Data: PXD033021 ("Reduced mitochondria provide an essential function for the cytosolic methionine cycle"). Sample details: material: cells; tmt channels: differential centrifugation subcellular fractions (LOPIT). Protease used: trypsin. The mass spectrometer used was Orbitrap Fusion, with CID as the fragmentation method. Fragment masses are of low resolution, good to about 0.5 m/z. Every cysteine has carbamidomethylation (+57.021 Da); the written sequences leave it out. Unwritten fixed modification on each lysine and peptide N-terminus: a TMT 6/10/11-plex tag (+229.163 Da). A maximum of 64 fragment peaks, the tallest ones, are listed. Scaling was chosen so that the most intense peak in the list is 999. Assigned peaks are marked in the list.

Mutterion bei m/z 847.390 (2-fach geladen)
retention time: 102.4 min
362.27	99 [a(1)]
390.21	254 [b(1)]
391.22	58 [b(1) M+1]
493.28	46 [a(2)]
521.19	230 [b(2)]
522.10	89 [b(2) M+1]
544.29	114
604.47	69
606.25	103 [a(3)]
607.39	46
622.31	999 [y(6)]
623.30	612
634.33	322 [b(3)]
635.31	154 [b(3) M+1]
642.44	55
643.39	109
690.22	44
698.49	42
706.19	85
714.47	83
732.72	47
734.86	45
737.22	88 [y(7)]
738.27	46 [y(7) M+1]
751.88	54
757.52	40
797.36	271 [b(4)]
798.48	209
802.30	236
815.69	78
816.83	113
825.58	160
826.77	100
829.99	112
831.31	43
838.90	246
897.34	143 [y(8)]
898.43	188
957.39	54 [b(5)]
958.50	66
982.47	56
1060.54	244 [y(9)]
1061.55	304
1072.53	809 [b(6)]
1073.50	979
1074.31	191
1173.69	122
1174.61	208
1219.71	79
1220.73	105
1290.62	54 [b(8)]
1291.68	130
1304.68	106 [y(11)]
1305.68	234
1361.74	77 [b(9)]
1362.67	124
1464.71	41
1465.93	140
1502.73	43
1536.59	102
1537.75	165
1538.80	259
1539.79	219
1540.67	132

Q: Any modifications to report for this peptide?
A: No, none.

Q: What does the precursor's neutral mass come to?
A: Taking the proton mass 1.00728 off the m/z and then multiplying by 2 gives 1692.765 Da.

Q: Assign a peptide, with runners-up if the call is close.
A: CMLYCDFAATGR
Est. probability: 99%

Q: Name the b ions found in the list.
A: b1, b2, b3, b4, b5, b6, b8 and b9.